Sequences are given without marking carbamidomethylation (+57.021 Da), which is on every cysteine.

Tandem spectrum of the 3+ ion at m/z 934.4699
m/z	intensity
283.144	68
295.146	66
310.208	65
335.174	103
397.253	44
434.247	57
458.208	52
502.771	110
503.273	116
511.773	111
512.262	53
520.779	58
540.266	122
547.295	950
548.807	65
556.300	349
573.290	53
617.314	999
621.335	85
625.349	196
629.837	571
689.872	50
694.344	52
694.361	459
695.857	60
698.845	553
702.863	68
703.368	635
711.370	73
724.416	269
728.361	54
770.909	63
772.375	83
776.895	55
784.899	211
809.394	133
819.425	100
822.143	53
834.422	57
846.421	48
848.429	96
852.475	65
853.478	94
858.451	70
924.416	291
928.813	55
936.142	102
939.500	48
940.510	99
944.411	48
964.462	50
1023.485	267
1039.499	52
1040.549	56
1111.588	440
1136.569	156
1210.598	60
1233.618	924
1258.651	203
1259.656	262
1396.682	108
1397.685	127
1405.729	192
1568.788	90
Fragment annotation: 295.146 [internal-FF]; 335.174 [y3]; 434.247 [y4]; 458.208 [internal-FFY]; 511.773 [b10-H2O^2]; 512.262 [b5]; 520.779 [b10^2]; 540.266 [internal-PLVDD]; 547.295 [b11-H2O^2]; 556.300 [b11^2]; 617.314 [y11^2]; 625.349 [b6]; 629.837 [b12^2]; 694.361 [y6]; 698.845 [y12^2]; 703.368 [b13^2]; 724.416 [b7]; 772.375 [y13^2]; 784.899 [b14^2]; 809.394 [y7]; 852.475 [b8]; 924.416 [y8]; 939.500 [b9]; 1023.485 [y9]; 1039.499 [y18^2]; 1040.549 [b10]; 1111.588 [b11]; 1136.569 [y10]; 1210.598 [y21-NH3^2]; 1233.618 [y11]; 1258.651 [b12]; 1259.656 [b12+i]; 1396.682 [y12]; 1397.685 [y12+i]; 1405.729 [b13]; 1568.788 [b14]
Peptide: HGGLFLVQSTAFFYPLVDDPYVMGK (99%)
Mods: none
Formula: C134H193N29O35S
Bond coverage: 17 of 24
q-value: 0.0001
Precursor neutral mass: 2800.388 Da

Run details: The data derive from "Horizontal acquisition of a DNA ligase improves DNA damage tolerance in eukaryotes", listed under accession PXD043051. Source species: Adineta vaga. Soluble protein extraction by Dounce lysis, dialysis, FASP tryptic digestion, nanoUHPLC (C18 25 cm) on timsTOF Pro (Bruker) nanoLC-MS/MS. Digested with trypsin. Recorded on timsTOF Pro.